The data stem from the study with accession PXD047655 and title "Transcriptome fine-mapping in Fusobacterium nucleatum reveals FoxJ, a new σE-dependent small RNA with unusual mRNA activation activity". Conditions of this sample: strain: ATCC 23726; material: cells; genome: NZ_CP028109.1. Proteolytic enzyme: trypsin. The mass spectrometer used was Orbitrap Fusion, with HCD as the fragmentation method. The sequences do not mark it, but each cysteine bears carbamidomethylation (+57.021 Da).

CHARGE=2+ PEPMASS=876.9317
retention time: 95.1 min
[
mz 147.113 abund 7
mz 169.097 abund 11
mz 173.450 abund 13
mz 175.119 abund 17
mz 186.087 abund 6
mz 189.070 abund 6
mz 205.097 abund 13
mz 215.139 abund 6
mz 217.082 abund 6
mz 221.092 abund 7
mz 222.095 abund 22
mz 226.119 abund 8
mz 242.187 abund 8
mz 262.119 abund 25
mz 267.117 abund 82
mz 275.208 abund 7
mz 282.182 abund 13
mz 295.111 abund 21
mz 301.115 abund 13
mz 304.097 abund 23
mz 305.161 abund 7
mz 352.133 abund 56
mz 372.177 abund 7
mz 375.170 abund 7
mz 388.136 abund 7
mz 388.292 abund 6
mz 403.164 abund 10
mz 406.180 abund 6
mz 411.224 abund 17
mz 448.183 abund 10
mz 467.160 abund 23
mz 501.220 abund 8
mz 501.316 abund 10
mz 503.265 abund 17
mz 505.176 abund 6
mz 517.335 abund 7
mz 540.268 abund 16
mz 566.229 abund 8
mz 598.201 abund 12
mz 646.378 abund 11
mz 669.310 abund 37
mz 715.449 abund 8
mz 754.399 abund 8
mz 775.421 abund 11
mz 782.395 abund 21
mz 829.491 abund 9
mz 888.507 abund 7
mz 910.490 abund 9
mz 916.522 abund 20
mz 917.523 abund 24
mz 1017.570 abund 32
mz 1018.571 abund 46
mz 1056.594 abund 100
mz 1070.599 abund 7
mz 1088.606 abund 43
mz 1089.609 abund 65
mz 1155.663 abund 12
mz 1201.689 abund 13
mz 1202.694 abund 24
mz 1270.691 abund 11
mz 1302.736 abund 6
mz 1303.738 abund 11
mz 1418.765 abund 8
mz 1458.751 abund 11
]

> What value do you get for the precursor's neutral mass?
1751.849 Da, calculated as (m/z − 1.00728) × 2.

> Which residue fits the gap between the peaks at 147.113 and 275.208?
Delta = 128.095; match: lysine (K) (residue mass 128.095).

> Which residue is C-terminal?
Lysine, K.

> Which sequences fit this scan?
MYGMDVPALEEELKK (confident)

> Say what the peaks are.
147.11 y1; 267.12 a2; 275.21 y2; 282.18 internal-PAL; 295.11 b2; 304.10 internal-GMD; 352.13 b3; 372.18 internal-LEE; 388.14 internal-EEE; 388.29 y3; 403.16 internal-GMDV; 411.22 internal-PALE; 467.16 internal-YGMD; 501.22 internal-LEEE; 517.34 y4; 540.27 internal-PALEE; 598.20 b5; 646.38 y5; 669.31 internal-PALEEE; 775.42 y6; 888.51 y7; 1056.59 y9; 1155.66 y10; 1270.69 y11; 1458.75 y13
Another precursor seems to contribute: FGGADTLATSNTIAAAIR, 2+, precursor 875.46. Ions: 175.12 y1; 205.10 b2; 262.12 b3; 448.18 b5; 501.32 y5; 715.45 y7; 829.49 y8; 916.52 y9; 1017.57 y10; 1088.61 y11; 1201.69 y12; 1302.74 y13